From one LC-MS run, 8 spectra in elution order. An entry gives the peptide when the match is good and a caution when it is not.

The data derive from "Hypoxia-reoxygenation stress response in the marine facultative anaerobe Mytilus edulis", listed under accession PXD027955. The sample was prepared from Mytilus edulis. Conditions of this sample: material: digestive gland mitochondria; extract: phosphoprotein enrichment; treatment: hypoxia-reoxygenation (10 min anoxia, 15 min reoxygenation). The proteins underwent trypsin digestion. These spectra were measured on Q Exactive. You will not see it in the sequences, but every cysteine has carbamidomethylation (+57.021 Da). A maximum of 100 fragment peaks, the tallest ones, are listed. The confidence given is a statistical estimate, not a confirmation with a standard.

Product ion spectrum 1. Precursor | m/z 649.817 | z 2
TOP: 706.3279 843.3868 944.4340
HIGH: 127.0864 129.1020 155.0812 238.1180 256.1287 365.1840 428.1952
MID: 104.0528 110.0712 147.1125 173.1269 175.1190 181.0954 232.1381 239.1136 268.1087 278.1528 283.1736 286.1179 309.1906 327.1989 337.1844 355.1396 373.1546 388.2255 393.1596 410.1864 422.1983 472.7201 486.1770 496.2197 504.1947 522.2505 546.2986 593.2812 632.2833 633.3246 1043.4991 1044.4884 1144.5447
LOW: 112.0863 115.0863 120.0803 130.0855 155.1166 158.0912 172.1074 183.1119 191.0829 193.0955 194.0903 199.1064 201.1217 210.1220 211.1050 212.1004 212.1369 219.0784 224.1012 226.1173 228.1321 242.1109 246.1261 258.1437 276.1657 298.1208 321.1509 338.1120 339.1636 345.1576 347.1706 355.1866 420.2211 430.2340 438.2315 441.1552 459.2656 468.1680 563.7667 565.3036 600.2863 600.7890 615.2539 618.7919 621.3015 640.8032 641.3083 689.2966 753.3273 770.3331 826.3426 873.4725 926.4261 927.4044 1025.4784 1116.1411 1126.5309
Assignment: GPTVTHCSAGVGR
Estimated confidence: very high, 99%
Other candidates: -
Marked peaks:
- 110.07: imm(H)
- 112.09: imm(R-NH3)
- 127.09: a2
- 155.08: b2
- 158.09: y1-NH3
- 173.13: int TV-CO
- 175.12: y1
- 181.10: int PT-H2O
- 183.11: int TV-H2O
- 199.11: int PT
- 201.12: int TV
- 228.13: a3
- 232.14: y2
- 238.12: b3-H2O
- 239.11: int TH
- 256.13: b3
- 337.18: b4-H2O
- 345.16: y7-NH3^2+
- 388.23: y4
- 422.20: y8^2+
- 438.23: b5-H2O
- 459.27: y5
- 472.72: y9^2+
- 486.18: int THCS
- 522.25: y10^2+
- 546.30: y6
- 563.77: y11-H2O^2+
- 621.30: y12^2+
- 640.80: parent-H2O^2+
- 641.31: parent-NH3^2+
- 689.30: y7-NH3
- 706.33: y7
- 753.33: b7
- 843.39: y8
- 926.43: y9-H2O
- 927.40: y9-NH3
- 944.43: y9
- 1025.48: y10-H2O
- 1043.50: y10
- 1126.53: y11-H2O
- 1144.54: y11

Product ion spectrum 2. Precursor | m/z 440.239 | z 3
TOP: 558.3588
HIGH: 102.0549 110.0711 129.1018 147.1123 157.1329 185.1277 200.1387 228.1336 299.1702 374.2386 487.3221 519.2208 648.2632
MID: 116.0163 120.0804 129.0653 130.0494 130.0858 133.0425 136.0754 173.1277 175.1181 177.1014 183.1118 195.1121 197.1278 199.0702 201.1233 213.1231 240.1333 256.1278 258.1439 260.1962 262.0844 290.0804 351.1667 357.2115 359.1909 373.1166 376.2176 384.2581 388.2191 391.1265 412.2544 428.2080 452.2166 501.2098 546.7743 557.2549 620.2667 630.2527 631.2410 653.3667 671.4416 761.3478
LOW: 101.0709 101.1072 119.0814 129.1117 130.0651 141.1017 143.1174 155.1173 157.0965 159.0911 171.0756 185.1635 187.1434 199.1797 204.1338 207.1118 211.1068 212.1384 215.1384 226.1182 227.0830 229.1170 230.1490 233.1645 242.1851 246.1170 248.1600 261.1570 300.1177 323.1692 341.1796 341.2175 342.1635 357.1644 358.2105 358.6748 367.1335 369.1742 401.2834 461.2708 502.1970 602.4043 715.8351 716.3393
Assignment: KETCEIAINIK
Estimated confidence: very high, 99%
Other candidates: -
Marked peaks:
- 101.11: a1
- 102.05: imm(E)
- 129.10: y1-H2O
- 130.09: y1-NH3
- 133.04: imm(C(cam))
- 147.11: y1
- 230.15: a2
- 240.13: b2-H2O
- 242.19: y2-H2O
- 258.14: b2
- 260.20: y2
- 299.17: int AIN
- 341.18: b3-H2O
- 341.22: int INI
- 342.16: b3-NH3
- 357.21: y3-NH3
- 359.19: b3
- 373.12: int ETC-H2O
- 374.24: y3
- 391.13: int ETC
- 412.25: int IAIN
- 487.32: y4
- 501.21: b4-H2O
- 502.20: b4-NH3
- 519.22: b4
- 558.36: y5
- 620.27: a5
- 630.25: b5-H2O
- 631.24: b5-NH3
- 648.26: b5
- 671.44: y6
- 761.35: b6

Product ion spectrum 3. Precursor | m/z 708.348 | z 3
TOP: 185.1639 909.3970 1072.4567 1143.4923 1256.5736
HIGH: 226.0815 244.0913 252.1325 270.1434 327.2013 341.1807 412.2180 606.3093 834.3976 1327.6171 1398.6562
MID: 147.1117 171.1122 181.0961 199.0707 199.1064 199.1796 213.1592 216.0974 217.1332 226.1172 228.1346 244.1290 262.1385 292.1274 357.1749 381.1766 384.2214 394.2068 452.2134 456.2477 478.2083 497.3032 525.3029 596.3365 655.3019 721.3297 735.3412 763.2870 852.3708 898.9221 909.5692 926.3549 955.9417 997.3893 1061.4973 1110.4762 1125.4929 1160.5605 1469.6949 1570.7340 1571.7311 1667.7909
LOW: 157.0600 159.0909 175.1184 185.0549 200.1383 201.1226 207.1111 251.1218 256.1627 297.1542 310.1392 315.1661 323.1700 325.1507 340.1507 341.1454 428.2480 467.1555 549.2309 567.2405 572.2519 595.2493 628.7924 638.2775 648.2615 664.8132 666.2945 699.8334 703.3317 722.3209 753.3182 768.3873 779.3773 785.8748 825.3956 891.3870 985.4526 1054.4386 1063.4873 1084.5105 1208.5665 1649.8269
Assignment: VINEPTAAALAYGMDKSEDK
Estimated confidence: very high, 99%
Other candidates: -
Marked peaks:
- 147.11: y1
- 171.11: int PT-CO
- 181.10: int PT-H2O
- 185.16: a2
- 199.11: int PT
- 200.14: int IN-CO
- 213.16: b2
- 216.10: int NE-CO
- 226.08: int NE-H2O
- 228.13: int IN
- 244.09: int NE
- 244.13: y2-H2O
- 252.13: int PTA-H2O
- 256.16: int AAL
- 262.14: y2
- 270.14: int PTA
- 292.13: int AYG
- 315.17: int TAAA
- 327.20: b3
- 341.15: int NEP
- 341.18: int PTAA
- 357.17: int INE
- 412.22: int PTAAA
- 428.25: a4
- 456.25: b4
- 467.16: int YGMD
- 478.21: y4
- 525.30: int PTAAAL
- 572.25: y10^2+
- 606.31: y5
- 628.79: y11^2+
- 655.30: y12-H2O^2+
- 699.83: y13^2+
- 703.33: y6-H2O
- 721.33: y6
- 735.34: y14^2+
- 785.87: y15^2+
- 825.40: y16-H2O^2+
- 834.40: y16^2+
- 852.37: y7
- 891.39: y8-H2O
- 898.92: y17^2+
- 909.40: y8
- 955.94: y18^2+
- 1054.44: y9-H2O
- 1072.46: y9
- 1125.49: y10-H2O
- 1143.49: y10
- 1256.57: y11
- 1327.62: y12
- 1398.66: y13
- 1469.69: y14
- 1570.73: y15
- 1667.79: y16

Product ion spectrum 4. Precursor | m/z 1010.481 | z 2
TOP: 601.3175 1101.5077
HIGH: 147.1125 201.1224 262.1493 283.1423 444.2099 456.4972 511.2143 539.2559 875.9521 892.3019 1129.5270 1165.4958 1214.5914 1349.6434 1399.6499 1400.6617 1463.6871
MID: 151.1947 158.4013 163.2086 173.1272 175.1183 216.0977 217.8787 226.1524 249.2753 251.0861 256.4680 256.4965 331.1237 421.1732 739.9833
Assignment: ISGADINAICQEAGM(ox)QAVR
Estimated confidence: high, 90%
Other candidates: -
Marked peaks:
- 173.13: a2
- 175.12: y1
- 201.12: b2
- 216.10: int SGA
- 331.12: int SGAD
- 444.21: b5
- 1101.51: y10-CH4SO
- 1165.50: y10
- 1214.59: y11-CH4SO
- 1349.64: y12
- 1400.66: b14
- 1463.69: y13

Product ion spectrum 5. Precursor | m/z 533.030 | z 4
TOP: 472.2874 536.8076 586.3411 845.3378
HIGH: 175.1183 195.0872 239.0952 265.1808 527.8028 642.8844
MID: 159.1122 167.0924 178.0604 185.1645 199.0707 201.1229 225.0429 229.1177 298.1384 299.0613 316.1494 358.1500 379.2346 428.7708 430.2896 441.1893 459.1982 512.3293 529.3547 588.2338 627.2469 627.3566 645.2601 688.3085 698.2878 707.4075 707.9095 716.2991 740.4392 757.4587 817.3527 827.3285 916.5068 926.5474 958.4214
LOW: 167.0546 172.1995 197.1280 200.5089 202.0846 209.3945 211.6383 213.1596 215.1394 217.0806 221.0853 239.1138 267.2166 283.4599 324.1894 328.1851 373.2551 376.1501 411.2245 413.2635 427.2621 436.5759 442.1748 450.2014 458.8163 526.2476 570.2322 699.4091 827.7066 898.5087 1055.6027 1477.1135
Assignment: GHYTEGAELVESVLDVVRR
Estimated confidence: very high, 99%
Other candidates: -
Marked peaks:
- 167.09: a2
- 175.12: y1
- 185.16: int LV-CO
- 195.09: b2
- 199.07: int ES-H2O
- 201.12: int VE-CO
- 213.16: int LV
- 217.08: int ES
- 229.12: int VE
- 265.18: y4^2+
- 298.14: int VES-H2O
- 316.15: int VES
- 328.19: int VLD
- 358.15: b3
- 379.23: y6^2+
- 413.26: y3-NH3
- 428.77: y7^2+
- 430.29: y3
- 441.19: b4-H2O
- 459.20: b4
- 472.29: y8^2+
- 512.33: y4-NH3
- 527.80: y9-H2O^2+
- 529.35: y4
- 536.81: y9^2+
- 570.23: b5-H2O
- 586.34: y10^2+
- 588.23: b5
- 627.25: b6-H2O
- 627.36: y5-NH3
- 642.88: y11^2+
- 645.26: b6
- 698.29: b7-H2O
- 707.41: y12^2+
- 716.30: b7
- 740.44: y6-NH3
- 757.46: y6
- 827.33: b8-H2O
- 845.34: b8
- 926.55: y8-NH3
- 958.42: b9

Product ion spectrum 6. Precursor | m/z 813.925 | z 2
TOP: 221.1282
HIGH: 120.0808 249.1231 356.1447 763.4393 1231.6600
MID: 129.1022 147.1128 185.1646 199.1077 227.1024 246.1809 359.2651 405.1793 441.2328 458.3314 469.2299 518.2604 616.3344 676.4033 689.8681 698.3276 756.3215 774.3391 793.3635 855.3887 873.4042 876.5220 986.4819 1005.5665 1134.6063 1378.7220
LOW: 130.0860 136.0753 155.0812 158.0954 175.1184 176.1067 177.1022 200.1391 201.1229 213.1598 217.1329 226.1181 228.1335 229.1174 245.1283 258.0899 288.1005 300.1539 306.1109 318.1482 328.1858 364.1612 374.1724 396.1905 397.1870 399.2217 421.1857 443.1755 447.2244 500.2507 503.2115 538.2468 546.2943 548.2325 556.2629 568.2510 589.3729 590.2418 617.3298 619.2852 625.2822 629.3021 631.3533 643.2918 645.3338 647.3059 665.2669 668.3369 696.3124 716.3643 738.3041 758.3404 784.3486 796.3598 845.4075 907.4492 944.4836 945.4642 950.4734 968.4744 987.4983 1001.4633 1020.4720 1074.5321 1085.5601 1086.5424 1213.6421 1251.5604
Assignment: TFFPEEISSMVLVK
Estimated confidence: very high, 99%
Other candidates: -
Marked peaks:
- 120.08: imm(F)
- 129.10: y1-H2O
- 130.09: y1-NH3
- 147.11: y1
- 185.16: int VL-CO
- 199.11: int PE-CO
- 201.12: int IS
- 213.16: int VL
- 217.13: int FP-CO
- 221.13: a2
- 227.10: int PE
- 245.13: int FP
- 246.18: y2
- 249.12: b2
- 288.10: int SSM-H2O
- 306.11: int SSM
- 318.15: int SMV
- 356.14: int PEE
- 359.27: y3
- 374.17: int FPE
- 396.19: b3
- 405.18: int SSMV
- 458.33: y4
- 469.23: int PEEI
- 503.21: int FPEE
- 556.26: int PEEIS
- 589.37: y5
- 616.33: y11^2+
- 643.29: int PEEISS
- 676.40: y6
- 689.87: y12^2+
- 763.44: y7
- 876.52: y8
- 1005.57: y9
- 1020.47: b9-H2O
- 1134.61: y10
- 1213.64: y11-H2O
- 1231.66: y11
- 1378.72: y12

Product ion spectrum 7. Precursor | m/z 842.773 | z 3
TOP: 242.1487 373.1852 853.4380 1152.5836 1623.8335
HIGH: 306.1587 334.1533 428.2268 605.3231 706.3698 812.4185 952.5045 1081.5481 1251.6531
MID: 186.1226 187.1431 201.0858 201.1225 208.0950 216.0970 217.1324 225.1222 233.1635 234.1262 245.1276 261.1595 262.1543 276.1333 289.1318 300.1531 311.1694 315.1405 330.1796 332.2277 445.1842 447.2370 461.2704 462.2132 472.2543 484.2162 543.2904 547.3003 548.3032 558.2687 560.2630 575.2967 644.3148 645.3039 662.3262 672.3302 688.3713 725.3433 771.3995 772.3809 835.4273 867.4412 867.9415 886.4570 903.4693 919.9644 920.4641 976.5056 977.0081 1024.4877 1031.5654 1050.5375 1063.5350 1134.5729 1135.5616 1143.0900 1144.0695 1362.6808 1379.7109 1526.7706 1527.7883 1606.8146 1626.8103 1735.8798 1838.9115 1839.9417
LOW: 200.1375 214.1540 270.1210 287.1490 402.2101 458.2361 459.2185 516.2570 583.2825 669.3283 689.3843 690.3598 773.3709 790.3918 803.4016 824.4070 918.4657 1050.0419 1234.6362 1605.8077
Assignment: unassigned

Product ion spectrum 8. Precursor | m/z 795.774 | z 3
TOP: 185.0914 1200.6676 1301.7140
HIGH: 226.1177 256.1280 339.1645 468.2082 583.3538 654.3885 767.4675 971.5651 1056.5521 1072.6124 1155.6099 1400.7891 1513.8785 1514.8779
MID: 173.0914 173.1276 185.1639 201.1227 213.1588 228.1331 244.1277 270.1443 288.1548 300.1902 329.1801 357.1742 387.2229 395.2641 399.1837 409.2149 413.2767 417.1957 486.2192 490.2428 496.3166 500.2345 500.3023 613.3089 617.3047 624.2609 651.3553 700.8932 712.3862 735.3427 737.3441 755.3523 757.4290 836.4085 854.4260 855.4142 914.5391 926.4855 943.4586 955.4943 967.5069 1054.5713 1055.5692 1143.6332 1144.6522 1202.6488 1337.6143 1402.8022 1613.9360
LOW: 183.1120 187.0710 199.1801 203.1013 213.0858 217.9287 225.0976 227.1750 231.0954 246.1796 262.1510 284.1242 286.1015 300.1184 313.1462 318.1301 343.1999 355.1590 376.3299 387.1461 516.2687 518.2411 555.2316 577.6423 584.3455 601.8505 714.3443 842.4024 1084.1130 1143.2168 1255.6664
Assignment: (ac)-AAATESSLVLVTGATGFIASHIVK
Estimated confidence: very high, 99%
Other candidates: -
Marked peaks:
- 173.09: int AT
- 173.13: int SL-CO
- 183.11: int SL-H2O
- 185.09: b2
- 185.16: int LV-CO
- 201.12: int SL
- 203.10: int TE-CO
- 213.09: int TE-H2O
- 213.16: int LV
- 225.10: int SH
- 226.12: int AAT-H2O
- 228.13: a3
- 231.10: int TE
- 244.13: int AAT
- 246.18: y2
- 256.13: b3
- 270.14: int SSL-H2O
- 288.15: int SSL
- 300.12: int TES-H2O
- 300.19: int SLV
- 318.13: int TES
- 329.18: a4
- 339.16: b4-H2O
- 357.17: b4
- 387.22: int SSLV
- 409.21: int IASH
- 413.28: int SLVL
- 417.20: int ESSL
- 468.21: b5-H2O
- 486.22: b5
- 496.32: y4
- 555.23: b6-H2O
- 583.35: y5
- 651.36: y13^2+
- 654.39: y6
- 700.89: y14^2+
- 755.35: b8-H2O
- 757.43: y15^2+
- 767.47: y7
- 854.43: b9-H2O
- 914.54: y8
- 967.51: b10-H2O
- 971.57: y9
- 1055.57: y10-NH3
- 1072.61: y10
- 1143.63: y11
- 1200.67: y12
- 1301.71: y13
- 1400.79: y14
- 1513.88: y15
- 1514.88: y15 M+1